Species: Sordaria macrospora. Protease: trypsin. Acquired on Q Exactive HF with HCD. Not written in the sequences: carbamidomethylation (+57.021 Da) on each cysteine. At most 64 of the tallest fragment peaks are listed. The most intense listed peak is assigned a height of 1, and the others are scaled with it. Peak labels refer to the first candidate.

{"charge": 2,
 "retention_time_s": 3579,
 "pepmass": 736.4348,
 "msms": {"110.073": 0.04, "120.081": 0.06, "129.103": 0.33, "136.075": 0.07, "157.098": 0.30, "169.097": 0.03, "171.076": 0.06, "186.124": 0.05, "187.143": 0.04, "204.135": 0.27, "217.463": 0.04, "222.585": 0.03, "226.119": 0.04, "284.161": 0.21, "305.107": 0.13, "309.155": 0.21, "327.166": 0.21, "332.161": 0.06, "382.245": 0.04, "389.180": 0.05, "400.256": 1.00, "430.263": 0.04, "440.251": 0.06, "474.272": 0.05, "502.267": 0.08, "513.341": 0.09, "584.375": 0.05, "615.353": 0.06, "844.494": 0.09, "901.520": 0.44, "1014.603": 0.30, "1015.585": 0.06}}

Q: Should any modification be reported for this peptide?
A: None.

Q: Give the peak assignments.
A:
204.14,y2+
400.26,y4+
513.34,y5+
584.38,y6+
844.49,y8+
901.52,y9+
1014.60,y10+
157.10,b2+
186.12,y2-H2O+
382.25,y4-H2O+
226.12,b3-H2O+
327.17,b4-H2O+
440.25,b5-H2O+
129.10,a2+
332.16,internal PYA
389.18,internal GPYA
136.08,immonium Y

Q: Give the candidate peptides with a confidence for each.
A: GVSTILGPYALPVGK
How sure: 99%
Could also be: none

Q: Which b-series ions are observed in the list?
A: b2.

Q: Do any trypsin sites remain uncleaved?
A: It has none.

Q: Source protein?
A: Small ribosomal subunit protein mS41 (SMACR_02530, A0A8S8ZLV9), residues 169 to 183.